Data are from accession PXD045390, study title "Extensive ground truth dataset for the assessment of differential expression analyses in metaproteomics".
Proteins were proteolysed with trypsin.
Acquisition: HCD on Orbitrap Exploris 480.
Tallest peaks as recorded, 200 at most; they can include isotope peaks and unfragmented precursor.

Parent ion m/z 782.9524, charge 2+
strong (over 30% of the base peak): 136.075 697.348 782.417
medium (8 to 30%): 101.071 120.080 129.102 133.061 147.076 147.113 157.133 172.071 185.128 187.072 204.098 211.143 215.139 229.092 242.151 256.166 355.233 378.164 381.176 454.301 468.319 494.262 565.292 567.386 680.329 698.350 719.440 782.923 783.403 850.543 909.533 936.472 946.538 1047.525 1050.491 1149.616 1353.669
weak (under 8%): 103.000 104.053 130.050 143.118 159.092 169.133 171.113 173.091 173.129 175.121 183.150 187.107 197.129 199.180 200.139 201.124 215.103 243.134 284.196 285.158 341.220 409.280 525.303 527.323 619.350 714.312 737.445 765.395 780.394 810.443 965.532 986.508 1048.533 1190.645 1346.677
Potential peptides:
1. VALAVLSTLPPGELAN, 99%
Theoretical neutral mass: 1563.8872 Da | Error: +1.9 ppm | Share of listed intensity explained: 35% | Backbone bonds with an ion: 9 of 15 | Source protein: Holliday junction branch migration complex subunit RuvA (ruvA, Q1MC53) | Termini: one end was not made by the enzyme
Ions assigned: 133.06 y1, 143.12 a2, 171.11 b2, 187.07 y2-NH3, 204.10 y2, 256.17 int ALA, 284.20 b3, 355.23 b4, 381.18 int PPGE, 454.30 b5, 494.26 int PPGEL, 567.39 b6, 680.33 y7-NH3, 697.35 y7, 698.35 y7 isotope, 737.45 b8-H2O, 810.44 y8, 850.54 b9-H2O